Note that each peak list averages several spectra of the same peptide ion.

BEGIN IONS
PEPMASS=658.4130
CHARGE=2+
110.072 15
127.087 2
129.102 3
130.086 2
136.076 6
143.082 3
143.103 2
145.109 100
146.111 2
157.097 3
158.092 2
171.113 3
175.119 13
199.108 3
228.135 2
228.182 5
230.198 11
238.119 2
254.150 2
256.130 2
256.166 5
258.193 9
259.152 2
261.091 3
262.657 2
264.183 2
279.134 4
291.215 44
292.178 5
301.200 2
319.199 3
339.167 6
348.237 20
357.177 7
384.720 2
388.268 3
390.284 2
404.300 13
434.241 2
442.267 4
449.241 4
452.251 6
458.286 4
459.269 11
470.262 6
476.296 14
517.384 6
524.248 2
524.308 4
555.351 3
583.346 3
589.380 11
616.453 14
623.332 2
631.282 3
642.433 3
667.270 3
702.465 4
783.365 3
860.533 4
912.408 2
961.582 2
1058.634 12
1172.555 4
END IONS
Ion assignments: 145.11 [tag ion], 146.11 [tag ion iso1], 230.20 [a1], 238.12 [internal-PTG-18], 256.13 [internal-PTG], 258.19 [b1], 291.22 [y1], 348.24 [y2], 357.18 [internal-PTGT], 458.29 [y3-18], 459.27 [y3-17], 470.26 [internal-PTGTL], 476.30 [y3], 583.35 [internal-PTGTLI], 589.38 [y4], 702.47 [y5], 860.53 [y7], 961.58 [y8], 1058.63 [y9]
Putative peptide: (itraq4)-IPTGTLIQGK(itraq4) (prob. 99%)
Modified residues: an iTRAQ 4-plex tag on the N-terminus and an iTRAQ 4-plex tag on K10 | Elemental formula: C54[13C]6H106N14[15N]2O16 | Calculated mass: 1314.8115 Da | Share of listed intensity explained: 59% | Backbone bonds with an ion: 8 of 9 | Stretches of unproven order: G4-T5

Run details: The material is from Plasmodium falciparum. Fragmented using HCD.